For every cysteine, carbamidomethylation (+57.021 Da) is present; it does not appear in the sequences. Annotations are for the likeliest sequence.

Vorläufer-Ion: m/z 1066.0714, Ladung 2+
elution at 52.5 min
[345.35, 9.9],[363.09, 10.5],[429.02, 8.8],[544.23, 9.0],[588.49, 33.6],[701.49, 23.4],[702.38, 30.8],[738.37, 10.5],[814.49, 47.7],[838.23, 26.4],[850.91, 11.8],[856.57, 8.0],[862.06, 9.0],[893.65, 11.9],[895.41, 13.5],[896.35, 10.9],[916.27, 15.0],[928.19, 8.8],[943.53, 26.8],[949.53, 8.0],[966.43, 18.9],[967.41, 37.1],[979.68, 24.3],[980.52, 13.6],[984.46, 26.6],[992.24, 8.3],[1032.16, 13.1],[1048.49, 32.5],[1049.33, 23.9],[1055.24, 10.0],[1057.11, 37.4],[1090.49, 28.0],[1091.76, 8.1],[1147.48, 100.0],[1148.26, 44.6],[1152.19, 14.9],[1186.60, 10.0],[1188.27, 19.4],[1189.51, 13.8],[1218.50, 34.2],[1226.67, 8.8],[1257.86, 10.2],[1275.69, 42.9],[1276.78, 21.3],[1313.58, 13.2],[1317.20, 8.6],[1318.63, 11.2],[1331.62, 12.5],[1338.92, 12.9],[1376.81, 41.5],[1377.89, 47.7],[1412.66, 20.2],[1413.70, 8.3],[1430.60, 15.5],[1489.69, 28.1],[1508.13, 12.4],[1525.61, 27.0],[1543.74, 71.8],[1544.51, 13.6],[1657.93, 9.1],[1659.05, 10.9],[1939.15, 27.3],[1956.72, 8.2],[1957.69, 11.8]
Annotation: 345.35 -> y3 | 588.49 -> y5 | 701.49 -> y6 | 814.49 -> y7 | 943.53 -> y8 | 1090.49 -> y9 | 1147.48 -> y10 | 1218.50 -> y11 | 1275.69 -> y12 | 1376.81 -> y13 | 1489.69 -> y14 | 856.57 -> b7 | 984.46 -> b9 | 1430.60 -> b13 | 1543.74 -> b14 | 1657.93 -> b15 | 738.37 -> b6-NH3 | 895.41 -> b8-H2O | 966.43 -> b9-H2O | 967.41 -> b9-NH3 | 1412.66 -> b13-H2O | 838.23 -> b7-H2O or y15^2 | 1057.11 -> prec-H2O^2 | 1276.78 -> y12 isotope
First choice: VLNEWLTGAGFEIINEGIR (90%)
Modifications: none | Formula: C97H151N25O29 | Share of listed intensity explained: 54% | Backbone bonds with an ion: 12 of 18 | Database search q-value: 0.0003 | Species: Acetobacterium wieringae | Neutral mass: 2130.128 Da | Order not shown by the fragments: V1-W5, G17-R19

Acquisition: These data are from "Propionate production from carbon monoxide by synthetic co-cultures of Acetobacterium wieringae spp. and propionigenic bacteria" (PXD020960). Species in the dataset: Acetobacterium wieringae and Anaerotignum neopropionicum DSM 3847. The study asks how a synthetic co-culture of the carboxydotrophic acetogen Acetobacterium wieringae strain JM and the propionigenic Anaerotignum neopropionicum converts carbon monoxide into propionate. Co-cultures grown on CO with acetate were sampled for proteomics at the acetogenic phase (day 4) and at later propionigenic phases (days 11 and 15); gel lanes were cut into slices and measured separately. The sample: strain: Acetobacterium wieringae strain JM + Anaerotignum neopropionicum DSM 3847; material: cell pellet; treatment: carbon monoxide with 20 mM acetate; medium: basal medium with 1 mM formate, 0.1 g/L yeast extract, 20 mM acetate, CO/N2/CO2 (50:30:20) headspace; time: day 4; extract: SDS lysate, in-gel trypsin digest; fraction: gel slice 1. Cleavage enzyme: trypsin. How were the spectra acquired? On LTQ Orbitrap, using CID. Fragments were measured at unit resolution, so match them within 0.5 m/z.